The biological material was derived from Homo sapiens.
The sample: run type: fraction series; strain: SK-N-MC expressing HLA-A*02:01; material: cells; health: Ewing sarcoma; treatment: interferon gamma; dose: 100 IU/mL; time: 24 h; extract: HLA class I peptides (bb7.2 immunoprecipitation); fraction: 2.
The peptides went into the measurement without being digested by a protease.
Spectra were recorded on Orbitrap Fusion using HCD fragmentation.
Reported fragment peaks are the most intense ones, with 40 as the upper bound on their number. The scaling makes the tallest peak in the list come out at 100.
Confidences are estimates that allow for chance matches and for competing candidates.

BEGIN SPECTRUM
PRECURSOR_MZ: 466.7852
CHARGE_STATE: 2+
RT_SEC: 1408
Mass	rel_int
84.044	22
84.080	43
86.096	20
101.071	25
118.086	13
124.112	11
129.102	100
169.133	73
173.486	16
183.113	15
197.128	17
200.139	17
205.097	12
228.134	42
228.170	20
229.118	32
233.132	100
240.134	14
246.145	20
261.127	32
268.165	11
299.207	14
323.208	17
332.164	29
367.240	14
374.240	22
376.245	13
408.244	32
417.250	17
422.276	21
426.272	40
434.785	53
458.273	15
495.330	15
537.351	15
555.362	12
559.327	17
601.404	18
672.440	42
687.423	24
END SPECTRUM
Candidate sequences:
1. M[Oxidation]LAKVKQV, 99%
Calculated monoisotopic mass: 931.5525 Da
Bonds covered: 5 of 7
Observed mass: 931.556 Da
Order not fixed by the main ion series: M1-L2, K4-V5
Identified fragments: {"84.04": "imm. Q-NH3", "84.08": "imm. K-NH3", "86.10": "imm. L/I", "101.07": "imm. Q", "118.09": "y1", "197.13": "b2-CH4SO", "228.13": "y2-H2O", "229.12": "y2-NH3", "233.13": "a2", "246.15": "y2", "261.13": "b2", "268.17": "b3-CH4SO", "299.21": "int AKV", "332.16": "b3", "374.24": "y3", "408.24": "b7^2", "434.79": "parent-CH4SO^2", "458.27": "parent-NH3^2", "495.33": "b5-CH4SO", "559.33": "b5", "601.40": "y5", "672.44": "y6", "687.42": "b6"}